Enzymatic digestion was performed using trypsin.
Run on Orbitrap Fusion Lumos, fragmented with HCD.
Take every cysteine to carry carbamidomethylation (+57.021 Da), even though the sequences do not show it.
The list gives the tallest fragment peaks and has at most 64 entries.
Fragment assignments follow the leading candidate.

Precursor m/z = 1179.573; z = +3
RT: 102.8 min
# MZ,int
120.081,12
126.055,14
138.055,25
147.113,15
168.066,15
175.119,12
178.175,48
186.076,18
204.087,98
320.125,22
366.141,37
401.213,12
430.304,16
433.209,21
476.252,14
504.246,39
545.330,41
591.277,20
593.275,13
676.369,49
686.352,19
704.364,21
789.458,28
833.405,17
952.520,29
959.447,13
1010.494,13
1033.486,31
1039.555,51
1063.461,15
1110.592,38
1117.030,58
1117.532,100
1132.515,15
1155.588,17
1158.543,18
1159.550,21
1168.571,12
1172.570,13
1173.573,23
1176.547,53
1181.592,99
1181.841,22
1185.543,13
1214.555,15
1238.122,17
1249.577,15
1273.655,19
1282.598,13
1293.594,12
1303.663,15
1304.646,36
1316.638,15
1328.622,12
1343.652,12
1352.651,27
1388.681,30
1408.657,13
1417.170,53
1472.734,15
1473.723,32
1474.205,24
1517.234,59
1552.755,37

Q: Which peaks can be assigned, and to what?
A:
* 1117.532 = y20++ M+1
* 1517.234 = y27++
* 1117.030 = y20++
* 1176.547 = b11
* 1417.170 = y25++
* 1039.555 = y9
* 676.369 = y6
* 545.330 = y5
* 504.246 = b5
* 1110.592 = y10
* 1552.755 = y28++
* 1304.646 = b12
* 1473.723 = y26++
* 1388.681 = y12
* 952.520 = y8
* 789.458 = y7
* 1352.651 = y24++
* 1173.573 = precursor-H2O+++
* 320.125 = b3
* 433.209 = b4
* 1159.550 = b11-H2O M+1
* 704.364 = b7
* 591.277 = b6
* 686.352 = b7-H2O
* 1273.655 = y11
* 1158.543 = b11-H2O
* 833.405 = b8
* 430.304 = y4
* 1249.577 = b23++
* 1132.515 = b21++
* 1063.461 = b10
* 147.113 = y1
* 1472.734 = b14
* 476.252 = a5
* 1010.494 = b19++
* 1172.570 = y21-NH3++
* 959.447 = y17++
* 1408.657 = y25-NH3++
* 1343.652 = y24-H2O++
* 120.081 = imm(F)

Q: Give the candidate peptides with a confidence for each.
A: GDFLASLEN[Deamidated]DIKPAFGTNQEDYASYIMN[Deamidated]GIIK
How sure: fairly high, 95%